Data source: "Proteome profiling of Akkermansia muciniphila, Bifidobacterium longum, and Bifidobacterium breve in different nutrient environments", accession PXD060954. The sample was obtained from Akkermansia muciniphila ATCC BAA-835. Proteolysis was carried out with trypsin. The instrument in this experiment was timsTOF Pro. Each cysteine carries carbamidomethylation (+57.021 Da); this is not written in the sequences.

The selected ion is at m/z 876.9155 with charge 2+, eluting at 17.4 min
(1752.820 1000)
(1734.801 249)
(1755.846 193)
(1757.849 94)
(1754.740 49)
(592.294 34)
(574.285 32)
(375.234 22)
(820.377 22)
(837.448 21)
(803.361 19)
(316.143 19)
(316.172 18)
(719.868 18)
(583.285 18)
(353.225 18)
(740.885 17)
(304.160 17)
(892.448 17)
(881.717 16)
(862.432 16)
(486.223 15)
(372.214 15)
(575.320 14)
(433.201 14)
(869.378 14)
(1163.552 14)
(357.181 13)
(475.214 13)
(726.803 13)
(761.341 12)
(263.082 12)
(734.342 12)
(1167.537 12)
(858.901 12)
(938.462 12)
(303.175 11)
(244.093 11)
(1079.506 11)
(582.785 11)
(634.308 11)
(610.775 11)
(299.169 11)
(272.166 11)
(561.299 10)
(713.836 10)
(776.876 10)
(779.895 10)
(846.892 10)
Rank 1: QDLESLDDYLKEER, 90%
Modified residues: none | Error: -2.8 ppm | Explained intensity: 50% | Organism: Akkermansia muciniphila | Observed mass: 1751.816 Da | Residues whose order the peaks leave open: Q1-D2, S5-D8, Y9-L10, E13-R14
Peak identities:
(1752.820 1000) [precursor]
(1734.801 249) [?]
(1755.846 193) [?]
(1757.849 94) [?]
(1754.740 49) [?]
(592.294 34) [?]
(574.285 32) [?]
(375.234 22) [?]
(820.377 22) [?]
(837.448 21) [y6]
(803.361 19) [?]
(316.143 19) [?]
(316.172 18) [?]
(719.868 18) [?]
(583.285 18) [?]
(353.225 18) [?]
(740.885 17) [?]
(304.160 17) [y2]
(892.448 17) [?]
(881.717 16) [?]
(862.432 16) [?]
(486.223 15) [b4]
(372.214 15) [?]
(575.320 14) [?]
(433.201 14) [y3]
(869.378 14) [?]
(1163.552 14) [y9-NH3]
(357.181 13) [b3]
(475.214 13) [?]
(726.803 13) [?]
(761.341 12) [?]
(263.082 12) [?]
(734.342 12) [?]
(1167.537 12) [?]
(858.901 12) [?]
(938.462 12) [?]
(303.175 11) [?]
(244.093 11) [b2]
(1079.506 11) [?]
(582.785 11) [?]
(634.308 11) [y10²⁺]
(610.775 11) [?]
(299.169 11) [?]
(272.166 11) [?]
(561.299 10) [y4]
(713.836 10) [?]
(776.876 10) [?]
(779.895 10) [?]
(846.892 10) [?]